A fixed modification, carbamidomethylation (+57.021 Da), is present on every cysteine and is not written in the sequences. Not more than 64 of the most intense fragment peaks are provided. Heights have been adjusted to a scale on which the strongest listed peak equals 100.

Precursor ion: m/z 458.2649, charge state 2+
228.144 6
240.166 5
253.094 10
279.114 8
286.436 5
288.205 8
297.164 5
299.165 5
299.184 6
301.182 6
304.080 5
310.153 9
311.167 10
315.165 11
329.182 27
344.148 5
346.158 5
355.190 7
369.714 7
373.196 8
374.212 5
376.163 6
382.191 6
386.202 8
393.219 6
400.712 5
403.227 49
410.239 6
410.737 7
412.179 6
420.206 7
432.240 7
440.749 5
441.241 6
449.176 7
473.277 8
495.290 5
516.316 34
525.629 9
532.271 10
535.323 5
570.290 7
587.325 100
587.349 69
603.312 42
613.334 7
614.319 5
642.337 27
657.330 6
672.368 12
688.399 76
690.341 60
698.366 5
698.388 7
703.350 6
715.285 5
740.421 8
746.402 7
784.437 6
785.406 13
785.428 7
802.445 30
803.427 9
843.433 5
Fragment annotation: a3 301.182 | b3-H2O 311.167 | y3-NH3 315.165 | b3 329.182 | y4-NH3 386.202 | y8-NH3++ 393.219 | y4 403.227 | b5-H2O 495.290 | y5 516.316 | y6 587.349 | y7 688.399 | b7 698.388 | y8-H2O 784.437 | y8-NH3 785.406 | y8 802.445
Best match: LNTAIANAK (very high)
Modified residues: none
Molecular formula: C39H70N12O13
Calculated monoisotopic mass: 914.5185 Da
Explained intensity: 41%
Bond coverage: 6 of 8
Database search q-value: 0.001
Stretches of unproven order: A6-N7, A8-K9

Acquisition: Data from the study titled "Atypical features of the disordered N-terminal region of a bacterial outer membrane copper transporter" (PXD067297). Source species: Caulobacter vibrioides NA1000. Sample details: strain: NA1000; medium: PYE. The proteins underwent trypsin digestion. Spectra were acquired on timsTOF Pro.